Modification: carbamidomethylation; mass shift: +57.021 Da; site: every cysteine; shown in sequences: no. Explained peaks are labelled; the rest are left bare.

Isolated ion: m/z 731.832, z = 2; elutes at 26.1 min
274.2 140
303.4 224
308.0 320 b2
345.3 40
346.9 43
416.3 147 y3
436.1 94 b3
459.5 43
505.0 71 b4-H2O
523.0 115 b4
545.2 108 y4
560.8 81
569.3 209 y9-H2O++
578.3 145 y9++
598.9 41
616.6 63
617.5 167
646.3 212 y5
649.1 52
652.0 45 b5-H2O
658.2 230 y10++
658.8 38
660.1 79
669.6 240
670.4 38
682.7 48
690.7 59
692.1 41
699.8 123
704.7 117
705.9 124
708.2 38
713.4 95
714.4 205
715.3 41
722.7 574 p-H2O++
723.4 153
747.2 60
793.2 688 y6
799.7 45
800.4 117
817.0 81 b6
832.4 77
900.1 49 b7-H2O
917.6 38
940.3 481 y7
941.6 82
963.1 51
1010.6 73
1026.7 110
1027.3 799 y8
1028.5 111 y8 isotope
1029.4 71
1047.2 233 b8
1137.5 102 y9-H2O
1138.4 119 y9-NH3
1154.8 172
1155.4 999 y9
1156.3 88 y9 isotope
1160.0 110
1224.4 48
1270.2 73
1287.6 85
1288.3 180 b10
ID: FCQSFM(+15.99)TELQR, probability 99%
Modified residues: oxidation on M6
Theoretical neutral mass: 1461.6381 Da
Matched intensity: 64%
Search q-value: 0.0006
Protein match: Glutamate dehydrogenase (C8U37_101216, A0A2T5IRC4)
Location: 147-157
Species: Trichococcus patagoniensis
Precursor neutral mass: 1461.649 Da

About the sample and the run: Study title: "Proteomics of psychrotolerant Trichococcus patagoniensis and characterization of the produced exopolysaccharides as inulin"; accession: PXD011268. In terms of species, the sample is from Trichococcus patagoniensis. Cells lysed by French press; 40 µg protein run briefly on SDS gel, Coomassie stained, reduced and carbamidomethylated, cut into 4 slices, in-gel trypsin digestion; nanoLC–LTQ-Orbitrap XL MS/MS. Sample details: strain: DSM 18806T; material: cells; treatment: growth at 0 °C; extract: French press lysate, in-gel tryptic digest; fraction: gel slice c. Digestion was done with trypsin. Acquired with CID fragmentation. The fragment scans are low resolution (about ±0.5 m/z).